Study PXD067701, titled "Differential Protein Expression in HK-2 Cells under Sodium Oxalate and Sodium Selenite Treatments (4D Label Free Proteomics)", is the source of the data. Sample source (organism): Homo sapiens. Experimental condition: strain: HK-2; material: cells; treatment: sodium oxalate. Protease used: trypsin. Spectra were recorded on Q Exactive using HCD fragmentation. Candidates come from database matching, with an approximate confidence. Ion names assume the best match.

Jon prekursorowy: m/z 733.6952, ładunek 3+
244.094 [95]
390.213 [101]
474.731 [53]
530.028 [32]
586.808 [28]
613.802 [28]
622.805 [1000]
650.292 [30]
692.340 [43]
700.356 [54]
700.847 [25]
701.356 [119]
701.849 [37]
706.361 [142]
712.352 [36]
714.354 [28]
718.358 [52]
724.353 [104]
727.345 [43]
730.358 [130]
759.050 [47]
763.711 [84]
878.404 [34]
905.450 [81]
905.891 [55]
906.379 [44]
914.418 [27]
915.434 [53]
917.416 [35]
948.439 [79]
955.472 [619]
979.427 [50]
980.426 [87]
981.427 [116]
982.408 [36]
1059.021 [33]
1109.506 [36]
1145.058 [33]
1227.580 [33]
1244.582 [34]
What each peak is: 390.213: y4, 730.358: y7, 955.472: y9, 622.805: b11^2, 712.352: y7-H2O, 1227.580: b11-NH3, 613.802: b11-H2O^2, 244.094: internal QD
Peptide call: RREEEVSGVSDPQPQDAGSR
Confidence: about even